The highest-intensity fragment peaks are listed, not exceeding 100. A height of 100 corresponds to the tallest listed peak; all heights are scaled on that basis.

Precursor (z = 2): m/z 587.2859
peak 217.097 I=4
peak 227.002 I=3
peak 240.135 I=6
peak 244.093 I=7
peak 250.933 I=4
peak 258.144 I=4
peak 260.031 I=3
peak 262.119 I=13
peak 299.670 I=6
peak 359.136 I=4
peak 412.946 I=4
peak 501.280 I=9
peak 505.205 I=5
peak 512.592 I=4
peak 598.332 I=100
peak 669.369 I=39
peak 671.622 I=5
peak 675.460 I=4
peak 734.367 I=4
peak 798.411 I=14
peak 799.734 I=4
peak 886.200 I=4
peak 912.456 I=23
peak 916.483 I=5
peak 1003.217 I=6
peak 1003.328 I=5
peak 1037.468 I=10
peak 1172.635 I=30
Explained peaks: {"NE internal": 244.093, "b2": 262.119, "y5²⁺": 299.670, "b3-NH3": 359.136, "y4": 501.280, "b4": 505.205, "y5": 598.332, "y6": 669.369, "y7": 798.411, "y8": 912.456}
Leading candidate: FNNEAPPQTR, near certain, 99%
Molecular formula: C50H76N16O17; Monoisotopic mass: 1172.5574 Da; Error: -0.2 ppm; Protein's organism: Saccharomyces cerevisiae

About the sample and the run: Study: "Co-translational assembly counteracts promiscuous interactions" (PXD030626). The biological source of the sample is Saccharomyces cerevisiae. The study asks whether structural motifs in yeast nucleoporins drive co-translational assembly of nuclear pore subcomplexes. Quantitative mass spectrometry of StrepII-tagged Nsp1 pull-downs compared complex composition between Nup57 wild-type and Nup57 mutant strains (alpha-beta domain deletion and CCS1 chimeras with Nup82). Strep-Tactin affinity pull-down eluates reduced (TCEP), alkylated (IAA), S-trap tryptic digestion, OASIS desalting; nano-LC C18 (50 cm) 90 min gradient, data-dependent HCD on Orbitrap Fusion Lumos. Recorded for this sample: material: affinity pull-down eluate. Peptides were produced with trypsin as the protease. Mass spectrometer: Orbitrap Fusion Lumos. Fragment m/z values are singly charged equivalents where a charge could be assigned, and as recorded otherwise.